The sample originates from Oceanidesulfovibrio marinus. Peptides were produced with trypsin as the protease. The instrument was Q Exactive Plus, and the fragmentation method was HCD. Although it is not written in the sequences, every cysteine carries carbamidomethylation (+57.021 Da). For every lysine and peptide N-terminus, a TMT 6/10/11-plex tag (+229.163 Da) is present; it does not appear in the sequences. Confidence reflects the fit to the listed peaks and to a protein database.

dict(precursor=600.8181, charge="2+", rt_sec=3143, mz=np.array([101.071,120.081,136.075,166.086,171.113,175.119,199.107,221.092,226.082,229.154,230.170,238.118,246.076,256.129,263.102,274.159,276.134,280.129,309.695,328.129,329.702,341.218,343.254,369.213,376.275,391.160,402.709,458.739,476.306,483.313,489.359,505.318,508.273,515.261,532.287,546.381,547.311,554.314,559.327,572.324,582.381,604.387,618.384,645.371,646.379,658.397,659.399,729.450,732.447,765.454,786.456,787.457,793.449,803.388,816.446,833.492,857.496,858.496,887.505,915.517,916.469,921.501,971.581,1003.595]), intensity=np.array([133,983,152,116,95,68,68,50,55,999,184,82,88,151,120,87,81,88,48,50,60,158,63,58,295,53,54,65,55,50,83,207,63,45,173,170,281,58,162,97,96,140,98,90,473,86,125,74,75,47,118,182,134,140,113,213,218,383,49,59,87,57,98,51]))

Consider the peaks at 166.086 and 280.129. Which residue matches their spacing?
Measured gap 114.043 versus residue mass 114.043: a match to asparagine (N).

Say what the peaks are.
166.086	y1 +F
280.129	y2 +N
343.254	b1 +L
547.311	b3 +GM[Oxidation]
646.379	b4 +V
793.449	b5 +F
921.501	b6 +Q
263.102	y2-NH3
391.160	y3-NH3
483.313	b3-CH4SO
582.381	b4-CH4SO
729.450	b5-CH4SO
618.384	a4
765.454	a5
101.071	imm Q
120.081	imm F
230.170	tag ion

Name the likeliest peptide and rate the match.
LGM[Oxidation]VFQNF
Estimated probability: 99%